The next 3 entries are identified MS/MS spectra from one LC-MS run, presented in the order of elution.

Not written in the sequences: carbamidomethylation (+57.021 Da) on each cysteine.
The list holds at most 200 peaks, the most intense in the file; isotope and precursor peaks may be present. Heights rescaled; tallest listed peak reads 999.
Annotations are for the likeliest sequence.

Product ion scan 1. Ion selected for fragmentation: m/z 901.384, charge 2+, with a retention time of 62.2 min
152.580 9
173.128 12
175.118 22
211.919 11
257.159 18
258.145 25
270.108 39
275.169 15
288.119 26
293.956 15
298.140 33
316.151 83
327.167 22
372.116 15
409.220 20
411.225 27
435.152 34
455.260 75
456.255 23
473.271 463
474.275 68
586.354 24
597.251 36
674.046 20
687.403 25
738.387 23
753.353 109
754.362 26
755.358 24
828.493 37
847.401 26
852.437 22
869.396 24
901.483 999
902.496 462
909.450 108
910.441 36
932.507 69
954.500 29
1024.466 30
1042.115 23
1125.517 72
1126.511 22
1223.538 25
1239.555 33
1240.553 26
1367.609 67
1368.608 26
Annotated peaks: 175.12 y1 +R, 409.22 y3 +AY, 753.35 y6 +TNE, 852.44 y7 +V, 909.45 y8 +G, 1024.47 y9 +D, 1125.52 y10 +T, 1239.56 y11 +N, 1367.61 y12 +Q, 288.12 b3 +DTA, 435.15 b4 +M(ox), 270.11 b3-18, 258.15 int(GVT), 754.36 y6 isotope, 755.36 y6 2nd isotope, 1126.51 y10 isotope, 1240.55 y11 isotope, 1368.61 y12 isotope
Best candidate: DTAM(ox)QNTDGVTNEAYR
Reliability: 99%
Modifications: oxidation on M4 | Elemental formula: C71H112N22O31S | Theoretical neutral mass: 1800.7585 Da | Bonds covered: 10 of 15 | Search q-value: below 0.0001 | Neutral mass: 1800.753 Da | Order taken from the database: D1-A3, T11-E13, A14-Y15

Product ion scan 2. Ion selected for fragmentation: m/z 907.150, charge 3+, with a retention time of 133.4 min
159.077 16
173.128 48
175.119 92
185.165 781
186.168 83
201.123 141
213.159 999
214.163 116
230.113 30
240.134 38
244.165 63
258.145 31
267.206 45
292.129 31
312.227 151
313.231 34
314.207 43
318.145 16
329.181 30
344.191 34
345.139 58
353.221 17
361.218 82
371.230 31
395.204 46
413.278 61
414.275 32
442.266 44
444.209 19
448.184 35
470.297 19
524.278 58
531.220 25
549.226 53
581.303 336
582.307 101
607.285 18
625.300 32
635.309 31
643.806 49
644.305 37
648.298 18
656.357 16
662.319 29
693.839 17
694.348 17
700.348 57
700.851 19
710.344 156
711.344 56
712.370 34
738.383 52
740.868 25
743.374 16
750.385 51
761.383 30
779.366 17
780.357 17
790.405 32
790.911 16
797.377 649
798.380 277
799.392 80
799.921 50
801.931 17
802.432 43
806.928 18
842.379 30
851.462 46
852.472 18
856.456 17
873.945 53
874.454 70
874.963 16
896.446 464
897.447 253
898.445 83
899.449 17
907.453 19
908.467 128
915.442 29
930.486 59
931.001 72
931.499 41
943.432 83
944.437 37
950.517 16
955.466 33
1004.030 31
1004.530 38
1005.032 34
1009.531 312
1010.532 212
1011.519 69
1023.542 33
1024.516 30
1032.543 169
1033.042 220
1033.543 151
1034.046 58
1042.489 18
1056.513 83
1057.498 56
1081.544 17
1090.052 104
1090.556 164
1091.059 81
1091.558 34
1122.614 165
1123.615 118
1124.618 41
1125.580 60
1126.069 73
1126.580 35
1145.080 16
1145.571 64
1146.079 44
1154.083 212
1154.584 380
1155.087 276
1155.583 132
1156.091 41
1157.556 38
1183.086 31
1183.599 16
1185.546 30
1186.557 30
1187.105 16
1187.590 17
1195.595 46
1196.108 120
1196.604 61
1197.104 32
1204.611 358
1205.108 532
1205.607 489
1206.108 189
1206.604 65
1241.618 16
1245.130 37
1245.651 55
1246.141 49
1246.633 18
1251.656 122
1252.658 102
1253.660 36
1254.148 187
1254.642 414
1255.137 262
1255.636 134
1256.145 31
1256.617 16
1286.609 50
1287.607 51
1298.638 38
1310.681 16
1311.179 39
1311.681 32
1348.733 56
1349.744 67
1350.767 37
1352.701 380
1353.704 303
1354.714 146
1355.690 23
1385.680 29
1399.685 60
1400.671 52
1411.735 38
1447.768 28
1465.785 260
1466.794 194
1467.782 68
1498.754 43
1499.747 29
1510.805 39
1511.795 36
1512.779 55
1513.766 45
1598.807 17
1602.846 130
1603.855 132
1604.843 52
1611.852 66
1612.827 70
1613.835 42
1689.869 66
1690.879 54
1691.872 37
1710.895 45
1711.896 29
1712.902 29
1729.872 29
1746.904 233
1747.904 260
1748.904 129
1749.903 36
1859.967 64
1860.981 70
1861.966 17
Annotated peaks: 175.12 y1 +R, 361.22 y3 +SV, 524.28 y4 +Y, 581.30 y5 +G, 710.34 y6 +E, 797.38 y7 +S, 896.45 y8 +V, 1009.53 y9 +L, 1122.61 y10 +L, 1251.66 y11 +E, 1352.70 y12 +T, 1465.79 y13 +L, 1602.85 y14 +H, 801.93 y14^2+, 1689.87 y15 +S, 1746.90 y16 +G, 873.95 y16^2+, 1859.97 y17 +I, 930.49 y17^2+, 1004.03 y18^2+ +F, 1032.54 y19^2+ +G, 1090.05 y20^2+ +D, 1125.58 y21^2+ +A, 1154.08 y22^2+ +G, 1204.61 y23^2+ +T, 1254.15 y24^2+ +V, 1310.68 y25^2+ +L, 213.16 b2 +VL, 312.23 b3 +V, 413.28 b4 +T, 470.30 b5 +G, 656.36 b7 +AD, 1254.64 b13, 1710.90 b17, 344.19 y3-17, 779.37 y7-18, 780.36 y7-17, 1447.77 y13-18, 1729.87 y16-17, 1023.54 y19-18^2+, 1081.54 y20-17^2+, 1145.08 y22-18^2+, 1145.57 y22-17^2+, 1195.60 y23-18^2+, 1245.13 y24-18^2+, 790.41 b16-18^2+, 185.17 a2, 159.08 int(TG), 173.13 int(VT-28), 201.12 int(VT), 230.11 int(TGA), 240.13 int(VTG-18), 258.15 int(VTG), 314.21 int(LVT), 329.18 int(VTGA), 345.14 int(TGAD), 371.23 int(LVTG), 395.20 int(IGSH), 186.17 a2 isotope, 214.16 b2 isotope, 313.23 b3 isotope, 582.31 y5 isotope, 711.34 y6 isotope, 790.91 b16-18^2+ isotope, 798.38 y7 isotope, 874.45 y16^2+ isotope, 874.96 y16^2+ 2nd isotope, 897.45 y8 isotope, 898.45 y8 2nd isotope, 899.45 y8 3rd isotope, 1004.53 y18^2+ isotope, 1005.03 y18^2+ 2nd isotope, 1010.53 y9 isotope, 1033.04 y19^2+ isotope, 1033.54 y19^2+ 2nd isotope, 1034.05 y19^2+ 3rd isotope, 1090.56 y20^2+ isotope, 1091.06 y20^2+ 2nd isotope, 1091.56 y20^2+ 3rd isotope, 1123.62 y10 isotope, 1124.62 y10 2nd isotope, 1146.08 y22-17^2+ isotope, 1154.58 y22^2+ isotope, 1155.09 y22^2+ 2nd isotope, 1155.58 y22^2+ 3rd isotope, 1205.11 y23^2+ isotope, 1205.61 y23^2+ 2nd isotope, 1206.11 y23^2+ 3rd isotope, 1252.66 y11 isotope, 1253.66 y11 2nd isotope, 1255.64 b13 isotope, 1311.18 y25^2+ isotope, 1311.68 y25^2+ 2nd isotope, 1353.70 y12 isotope, 1354.71 y12 2nd isotope, 1466.79 y13 isotope, 1603.86 y14 isotope, 1690.88 y15 isotope, 1691.87 y15 2nd isotope, 1711.90 b17 isotope, 1712.90 b17 2nd isotope, 1747.90 y16 isotope, 1748.90 y16 2nd isotope, 1749.90 y16 3rd isotope, 1860.98 y17 isotope
Best candidate: VLVTGADGFIGSHLTELLVSEGYSVR
Reliability: 99%
Modifications: none | Elemental formula: C122H195N31O39 | Theoretical neutral mass: 2718.4228 Da | Bonds covered: 24 of 25 | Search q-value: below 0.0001 | Neutral mass: 2718.428 Da | Order taken from the database: S24-V25

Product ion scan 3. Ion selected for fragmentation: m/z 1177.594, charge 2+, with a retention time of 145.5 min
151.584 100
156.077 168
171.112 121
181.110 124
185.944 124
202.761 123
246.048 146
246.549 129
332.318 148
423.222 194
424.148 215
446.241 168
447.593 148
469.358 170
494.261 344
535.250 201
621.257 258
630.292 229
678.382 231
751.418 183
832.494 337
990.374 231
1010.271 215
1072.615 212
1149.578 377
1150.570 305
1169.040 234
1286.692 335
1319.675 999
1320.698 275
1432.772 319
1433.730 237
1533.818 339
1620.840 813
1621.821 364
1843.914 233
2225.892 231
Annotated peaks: 423.22 y3 +FEK, 494.26 y4 +A, 678.38 y6 +AL, 1149.58 y10, 1319.68 y12 +GL, 1432.77 y13 +L, 1533.82 y14 +T, 1620.84 y15 +S, 621.26 b6, 1433.73 b14, 1843.91 b18-17, 171.11 int(LG)
Best candidate: SGTIDM(ox)ISTLGLDLDQALAFEK
Reliability: 90%
Modifications: oxidation on M6 | Elemental formula: C102H168N24O37S | Theoretical neutral mass: 2353.1723 Da | Bonds covered: 10 of 21 | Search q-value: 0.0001 | Neutral mass: 2353.173 Da | Order taken from the database: S1-M6, G11-L12, D13-L14, D15-Q16, A17-L18, F20-K22

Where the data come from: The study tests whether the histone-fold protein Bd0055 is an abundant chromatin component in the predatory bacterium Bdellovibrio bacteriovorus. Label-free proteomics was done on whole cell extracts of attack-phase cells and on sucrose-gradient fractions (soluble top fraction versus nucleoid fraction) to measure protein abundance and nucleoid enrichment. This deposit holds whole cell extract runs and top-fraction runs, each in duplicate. Recorded for this sample: organism: Bdellovibrio bacteriovorus; material: cells; extract: whole cell extract; method: Q Exactive, HCD, 120 min gradient. Proteins were digested with trypsin. Fragmented by HCD.